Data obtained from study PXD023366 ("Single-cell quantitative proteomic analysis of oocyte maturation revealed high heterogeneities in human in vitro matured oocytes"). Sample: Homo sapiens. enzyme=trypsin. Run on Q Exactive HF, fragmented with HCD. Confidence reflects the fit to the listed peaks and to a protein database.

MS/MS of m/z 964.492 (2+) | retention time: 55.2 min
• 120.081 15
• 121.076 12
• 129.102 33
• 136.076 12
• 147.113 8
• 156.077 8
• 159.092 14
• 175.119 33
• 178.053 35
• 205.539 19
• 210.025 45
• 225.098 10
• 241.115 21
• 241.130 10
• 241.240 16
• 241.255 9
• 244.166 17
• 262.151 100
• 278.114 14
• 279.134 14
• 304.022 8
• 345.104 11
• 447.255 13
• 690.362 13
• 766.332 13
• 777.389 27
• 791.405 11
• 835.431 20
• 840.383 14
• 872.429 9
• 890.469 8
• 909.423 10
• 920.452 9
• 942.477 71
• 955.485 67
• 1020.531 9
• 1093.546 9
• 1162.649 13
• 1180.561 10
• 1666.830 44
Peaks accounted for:
y1 175.119
y2 262.151
y7 835.431
y10 1162.649
y15++ 872.429
b7 766.332
b10 1093.546
b15 1666.830
precursor-H2O++ 955.485
imm F 120.081
Call: LATQSNEITIPVTFESR with a sodium ion in place of a proton (+21.982 Da) (unlocalised), low, 40%
Measured neutral mass: 1926.969 Da